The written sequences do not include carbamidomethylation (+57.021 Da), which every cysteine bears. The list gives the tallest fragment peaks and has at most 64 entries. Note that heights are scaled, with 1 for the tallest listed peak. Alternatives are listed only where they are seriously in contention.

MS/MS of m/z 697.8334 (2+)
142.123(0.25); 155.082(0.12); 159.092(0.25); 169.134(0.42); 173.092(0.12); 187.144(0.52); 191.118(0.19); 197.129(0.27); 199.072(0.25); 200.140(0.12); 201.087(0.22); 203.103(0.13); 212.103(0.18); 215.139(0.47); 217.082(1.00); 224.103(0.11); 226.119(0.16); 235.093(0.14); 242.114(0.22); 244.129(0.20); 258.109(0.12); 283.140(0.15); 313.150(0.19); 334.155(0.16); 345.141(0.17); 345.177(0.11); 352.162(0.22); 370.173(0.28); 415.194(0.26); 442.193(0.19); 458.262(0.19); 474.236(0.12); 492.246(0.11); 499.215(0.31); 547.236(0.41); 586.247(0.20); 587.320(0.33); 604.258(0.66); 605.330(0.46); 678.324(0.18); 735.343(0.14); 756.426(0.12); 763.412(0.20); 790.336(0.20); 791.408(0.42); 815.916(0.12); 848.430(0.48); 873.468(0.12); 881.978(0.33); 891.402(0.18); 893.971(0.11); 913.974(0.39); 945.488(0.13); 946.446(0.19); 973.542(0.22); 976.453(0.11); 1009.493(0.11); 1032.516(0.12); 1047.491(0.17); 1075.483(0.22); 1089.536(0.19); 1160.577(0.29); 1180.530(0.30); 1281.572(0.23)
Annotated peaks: 217.08 y2-H2O, 604.26 y7, 187.14 a2, 848.43 b7, 215.14 b2, 605.33 b5, 791.41 b6, 547.24 y6, 587.32 b5-H2O, 1180.53 y11, 1160.58 b11, 197.13 b2-H2O, 159.09 imm W, 1281.57 y12, 201.09 int AE, 242.11 int GPS, 763.41 a6, 586.25 y7-H2O, 244.13 int DK, 790.34 y8, 458.26 b4, 313.15 int PSGA, 1089.54 b10, 442.19 int PSGAE, 1047.49 y10-H2O, 345.14 y4-H2O, 334.16 int FW, 235.09 y2, 945.49 b8, 258.11 int GAE, 1032.52 b9, 155.08 int GP, 173.09 int AE-CO, 492.25 int TDKF, 345.18 int TDK, 224.10 int GPS-H2O
Candidate: ITDKFWGPSGAES
Confidence: confident, 99%
Mods: none; Monoisotopic mass: 1393.6514 Da; Precursor error: +0.6 ppm; Intensity explained: 63%; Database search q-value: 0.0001; From protein: Glypican-1 (Gpc1, Q9QZF2); Organism: Mus musculus; Measured neutral mass: 1393.652 Da

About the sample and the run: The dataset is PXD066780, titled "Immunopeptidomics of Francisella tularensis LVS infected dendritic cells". Measurement was carried out with no protease digestion. Spectra were acquired on Q Exactive.